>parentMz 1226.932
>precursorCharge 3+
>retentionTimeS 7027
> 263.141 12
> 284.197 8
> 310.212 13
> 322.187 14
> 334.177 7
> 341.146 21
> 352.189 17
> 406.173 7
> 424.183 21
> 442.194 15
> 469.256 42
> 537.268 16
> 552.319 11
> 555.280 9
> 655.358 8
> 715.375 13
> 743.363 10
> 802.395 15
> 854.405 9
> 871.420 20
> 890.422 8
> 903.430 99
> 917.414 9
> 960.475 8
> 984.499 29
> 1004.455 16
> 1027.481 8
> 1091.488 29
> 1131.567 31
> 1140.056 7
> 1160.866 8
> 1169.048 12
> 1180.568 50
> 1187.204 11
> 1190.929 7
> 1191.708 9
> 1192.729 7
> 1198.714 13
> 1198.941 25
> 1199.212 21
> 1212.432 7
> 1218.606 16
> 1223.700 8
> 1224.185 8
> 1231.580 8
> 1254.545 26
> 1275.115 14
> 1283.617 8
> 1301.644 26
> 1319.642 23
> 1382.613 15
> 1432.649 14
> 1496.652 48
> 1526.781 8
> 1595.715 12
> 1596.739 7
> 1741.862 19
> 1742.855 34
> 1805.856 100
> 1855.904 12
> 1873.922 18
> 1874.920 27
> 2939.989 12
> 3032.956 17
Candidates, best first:
1. GLIQSDQELFSTPGADTIPLVNQYSSDM[Oxidation]SVFFR | high
Modified residues: oxidation on M28
Formula: C163H248N40O55S
Calculated mass: 3677.7559 Da
Intensity explained: 74%
Bonds covered: 18 of 32
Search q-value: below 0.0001
Source protein: Peroxidase 22 (PER22, P24102)
Measured neutral mass: 3677.774 Da
Peak annotations:
  284.197 b3
  310.212 int. PLV
  322.187 y2
  334.177 int. SVF
  341.146 int. PGAD
  406.173 int. NQY
  442.194 int. PGADT
  469.256 y3
  552.319 int. PLVNQ
  555.280 int. PGADTI
  655.358 y5
  715.375 int. PLVNQY
  802.395 y6
  854.405 b8-NH3
  871.420 b8
  903.430 y15++
  917.414 y7
  984.499 b9
  1004.455 y8
  1027.481 y9-CH4SO
  1091.488 y9
  1131.567 b10
  1180.568 y21++
  1218.606 b11
  1254.545 y10
  1301.644 b12-H2O
  1319.642 b12
  1382.613 y11
  1432.649 y12-CH4SO
  1496.652 y12
  1595.715 y13
  1741.862 y15-CH4SO
  1742.855 y15-CH4SO 13C
  1805.856 y15
  1855.904 b18-H2O
  1873.922 b18
  1874.920 b18 13C

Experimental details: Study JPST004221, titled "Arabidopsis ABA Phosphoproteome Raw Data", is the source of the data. The biological material was derived from Arabidopsis thaliana. Sample conditions: strain: Col-0; genotype: wild type; material: root; treatment: abscisic acid (ABA); dose: 50 µM; time: 0 min; extract: phosphopeptide enrichment (HAMMOC). Digestion protease: trypsin. The fragmentation method was HCD, and the measurements were made on Q Exactive.